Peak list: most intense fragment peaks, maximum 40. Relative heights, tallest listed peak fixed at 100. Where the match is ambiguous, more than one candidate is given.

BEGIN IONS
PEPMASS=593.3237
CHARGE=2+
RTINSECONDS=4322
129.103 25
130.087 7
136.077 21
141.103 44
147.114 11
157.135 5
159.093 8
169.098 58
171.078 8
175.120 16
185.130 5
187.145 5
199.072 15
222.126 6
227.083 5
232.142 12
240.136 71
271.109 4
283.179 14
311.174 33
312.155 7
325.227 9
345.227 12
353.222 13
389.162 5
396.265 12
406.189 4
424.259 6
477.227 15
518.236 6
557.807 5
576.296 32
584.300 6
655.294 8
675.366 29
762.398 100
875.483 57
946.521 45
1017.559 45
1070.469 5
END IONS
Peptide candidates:
  APAALSVVAC[Carbamidomethyl]AR [probable]
Elemental formula: C50H88N16O15S
Error: -0.6 ppm
Share of listed intensity explained: 78%
Backbone bonds with an ion: 10 of 11
Species: Bombyx mori
Measured neutral mass: 1184.633 Da
Stretches of unproven order: C10-A11
Assignments: [(175.12, "y1+"), (406.19, "y3+"), (477.23, "y4+"), (576.30, "y5+"), (675.37, "y6+"), (762.40, "y7+"), (875.48, "y8+"), (946.52, "y9+"), (1017.56, "y10+"), (557.81, "y11++"), (169.10, "b2+"), (240.14, "b3+"), (311.17, "b4+"), (424.26, "b5+"), (389.16, "y3-NH3+"), (222.13, "b3-H2O+"), (141.10, "a2+"), (283.18, "a4+"), (396.27, "a5+"), (157.14, "AL-CO internal"), (185.13, "AL internal"), (353.22, "PAAL internal")]

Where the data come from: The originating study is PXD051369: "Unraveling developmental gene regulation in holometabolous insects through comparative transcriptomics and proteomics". Origin (species): Bombyx mori. Conditions of this sample: material: whole animal; time: egg, freshly laid (white); stage: egg. The peptides result from digestion with trypsin. Setup: Orbitrap Exploris 480, HCD.